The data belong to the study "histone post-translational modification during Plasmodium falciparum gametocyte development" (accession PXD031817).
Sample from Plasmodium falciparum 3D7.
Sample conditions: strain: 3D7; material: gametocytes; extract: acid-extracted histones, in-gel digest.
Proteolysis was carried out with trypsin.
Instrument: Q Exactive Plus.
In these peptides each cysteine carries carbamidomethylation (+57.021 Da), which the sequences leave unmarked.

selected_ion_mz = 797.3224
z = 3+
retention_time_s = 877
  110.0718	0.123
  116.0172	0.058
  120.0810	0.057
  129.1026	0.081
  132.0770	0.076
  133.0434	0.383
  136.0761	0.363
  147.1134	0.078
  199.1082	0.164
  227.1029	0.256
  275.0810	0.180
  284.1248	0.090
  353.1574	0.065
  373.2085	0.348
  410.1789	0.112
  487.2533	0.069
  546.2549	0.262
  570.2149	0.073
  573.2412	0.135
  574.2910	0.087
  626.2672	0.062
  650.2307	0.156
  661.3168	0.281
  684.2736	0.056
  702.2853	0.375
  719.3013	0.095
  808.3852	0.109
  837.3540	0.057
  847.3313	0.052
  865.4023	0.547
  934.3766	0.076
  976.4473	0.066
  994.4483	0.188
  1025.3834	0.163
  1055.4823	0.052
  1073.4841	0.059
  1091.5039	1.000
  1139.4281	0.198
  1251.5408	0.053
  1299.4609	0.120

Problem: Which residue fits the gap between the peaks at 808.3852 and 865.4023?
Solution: It works out to 57.0171, which fits glycine (G) (residue mass 57.0215).

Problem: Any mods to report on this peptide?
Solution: The answer is no.

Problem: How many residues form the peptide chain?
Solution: Residues: 20.

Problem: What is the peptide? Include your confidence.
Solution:
1. NTHGYEYCNCPEGFSSNPEK (firm)

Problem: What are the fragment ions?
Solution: 110.0718 -> immonium H; 120.0810 -> immonium F; 129.1026 -> y1-H2O; 133.0434 -> immonium C(cam); 136.0761 -> immonium Y; 147.1134 -> y1; 199.1082 -> PE-CO internal; 227.1029 -> PE internal; 275.0810 -> CN internal; 284.1248 -> PEG internal; 353.1574 -> b3; 373.2085 -> y3; 410.1789 -> b4; 487.2533 -> y4; 546.2549 -> y10^2; 570.2149 -> b9^2; 573.2412 -> b5; 626.2672 -> y11^2; 650.2307 -> b10^2; 661.3168 -> y6; 684.2736 -> b6-H2O; 702.2853 -> b6; 808.3852 -> y7; 847.3313 -> b7-H2O; 865.4023 -> y8; 976.4473 -> y9-H2O; 994.4483 -> y9; 1025.3834 -> b8; 1073.4841 -> y10-H2O; 1091.5039 -> y10; 1139.4281 -> b9; 1251.5408 -> y11; 1299.4609 -> b10

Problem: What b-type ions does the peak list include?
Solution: b3, b4, b5, b6, b8, b9 and b10.

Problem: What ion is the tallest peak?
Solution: The signal at m/z 1091.5039 corresponds to y10, namely the last 10 residues (PEGFSSNPEK), charge 1+.

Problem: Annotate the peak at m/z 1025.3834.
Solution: m/z 1025.3834 is labelled b8, which refers to the first 8 residues (NTHGYEYC), charge 1+.